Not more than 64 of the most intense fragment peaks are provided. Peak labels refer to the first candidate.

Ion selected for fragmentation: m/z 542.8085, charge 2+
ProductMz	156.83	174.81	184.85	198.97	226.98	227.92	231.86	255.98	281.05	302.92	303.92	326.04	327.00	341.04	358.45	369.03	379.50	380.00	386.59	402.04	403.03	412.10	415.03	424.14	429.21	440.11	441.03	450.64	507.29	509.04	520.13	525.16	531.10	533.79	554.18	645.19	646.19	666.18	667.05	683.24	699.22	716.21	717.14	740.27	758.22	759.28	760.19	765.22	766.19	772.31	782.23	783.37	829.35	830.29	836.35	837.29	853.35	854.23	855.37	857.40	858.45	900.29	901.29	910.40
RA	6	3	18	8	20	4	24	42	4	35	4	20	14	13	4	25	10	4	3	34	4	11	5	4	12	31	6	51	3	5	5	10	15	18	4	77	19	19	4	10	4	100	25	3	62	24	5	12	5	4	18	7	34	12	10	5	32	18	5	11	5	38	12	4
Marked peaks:
- 174.81: y1
- 231.86: y2
- 302.92: y3
- 402.04: y4
- 531.10: y5
- 645.19: y6
- 716.21: y7
- 829.35: y8
- 415.03: y8++
- 900.29: y9
- 450.64: y9++
- 507.29: y10++
- 184.85: b2
- 255.98: b3
- 369.03: b4
- 440.11: b5
- 554.18: b6
- 683.24: b7
- 782.23: b8
- 853.35: b9
- 910.40: b10
- 699.22: y7-NH3
- 666.18: b7-NH3
- 765.22: b8-NH3
- 836.35: b9-NH3
- 341.04: a4
- 412.10: a5
- 533.79: p-H2O++
- 403.03: y4 iso1
- 441.03: b5 iso1
- 646.19: y6 iso1
- 667.05: b7-NH3 iso1
- 717.14: y7 iso1
- 766.19: b8-NH3 iso1
- 783.37: b8 iso1
- 830.29: y8 iso1
- 837.29: b9-NH3 iso1
- 854.23: b9 iso1
- 901.29: y9 iso1
Candidate: ALALANEVAGR
Match probability: 0.99
Other candidates: -
Modifications: none
Monoisotopic mass: 1083.6037 Da
Precursor mass error: -1.1 ppm

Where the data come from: Taxon: Rhizobium cf. leguminosarum. Digested with trypsin. The fragmentation method was CID, and the measurements were made on LTQ Orbitrap Elite. Fragment tolerance: 0.5 m/z.